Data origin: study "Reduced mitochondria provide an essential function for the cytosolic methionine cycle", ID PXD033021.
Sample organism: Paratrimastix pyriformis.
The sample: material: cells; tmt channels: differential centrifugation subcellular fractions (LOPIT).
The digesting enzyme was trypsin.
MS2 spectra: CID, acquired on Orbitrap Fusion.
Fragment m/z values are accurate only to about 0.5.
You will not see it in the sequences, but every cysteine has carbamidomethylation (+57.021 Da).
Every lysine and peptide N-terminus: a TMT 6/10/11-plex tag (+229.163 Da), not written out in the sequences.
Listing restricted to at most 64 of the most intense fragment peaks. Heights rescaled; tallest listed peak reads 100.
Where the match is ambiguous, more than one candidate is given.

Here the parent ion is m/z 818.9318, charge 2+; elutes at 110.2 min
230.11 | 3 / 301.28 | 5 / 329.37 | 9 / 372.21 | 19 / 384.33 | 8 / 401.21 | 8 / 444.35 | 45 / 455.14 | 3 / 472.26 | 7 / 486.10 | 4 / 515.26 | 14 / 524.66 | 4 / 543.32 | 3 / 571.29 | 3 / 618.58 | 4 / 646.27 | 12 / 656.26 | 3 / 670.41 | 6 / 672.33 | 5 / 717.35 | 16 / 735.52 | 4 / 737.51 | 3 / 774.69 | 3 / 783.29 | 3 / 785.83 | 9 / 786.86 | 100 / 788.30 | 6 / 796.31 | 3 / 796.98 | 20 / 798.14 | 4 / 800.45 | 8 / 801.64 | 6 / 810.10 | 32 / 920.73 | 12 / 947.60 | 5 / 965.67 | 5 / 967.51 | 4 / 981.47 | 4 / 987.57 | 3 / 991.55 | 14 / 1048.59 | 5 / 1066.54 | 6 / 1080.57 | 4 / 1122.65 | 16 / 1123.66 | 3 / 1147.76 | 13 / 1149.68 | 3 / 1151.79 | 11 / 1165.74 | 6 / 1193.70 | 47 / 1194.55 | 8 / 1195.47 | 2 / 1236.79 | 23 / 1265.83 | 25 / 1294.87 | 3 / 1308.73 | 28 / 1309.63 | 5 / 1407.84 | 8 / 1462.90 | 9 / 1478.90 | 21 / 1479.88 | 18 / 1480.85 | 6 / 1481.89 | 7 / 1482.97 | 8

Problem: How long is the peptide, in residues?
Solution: The peptide has 13 residues.

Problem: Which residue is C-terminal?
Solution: Residue: arginine (R).

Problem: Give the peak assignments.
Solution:
| m/z | ion |
|---|---|
| 401.21 | y(3) +PER |
| 472.26 | y(4) +A |
| 571.29 | y(5) +V |
| 672.33 | y(6) +T |
| 920.73 | y(8) +TF |
| 991.55 | y(9) +A |
| 1122.65 | y(10) +M |
| 1193.70 | y(11) +A |
| 1308.73 | y(12) +D |
| 329.37 | b(1) +V |
| 444.35 | b(2) +D |
| 515.26 | b(3) +A |
| 646.27 | b(4) +M |
| 717.35 | b(5) +A |
| 965.67 | b(7) +TF |
| 1066.54 | b(8) +T |
| 1165.74 | b(9) +V |
| 1236.79 | b(10) +A |
| 1462.90 | b(12) +PE |
| 384.33 | y(3)-NH3 |
| 800.45 | b(6)-H2O |
| 947.60 | b(7)-H2O |
| 1048.59 | b(8)-H2O |
| 1147.76 | b(9)-H2O |
| 301.28 | a(1) |
| 618.58 | a(4) |
| 810.10 | p-H2O^2+ |
| 1123.66 | y(10) isotope |
| 1194.55 | y(11) isotope |
| 1309.63 | y(12) isotope |

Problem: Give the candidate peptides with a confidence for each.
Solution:
1. VDAMATFTVAPER (confident, 99%)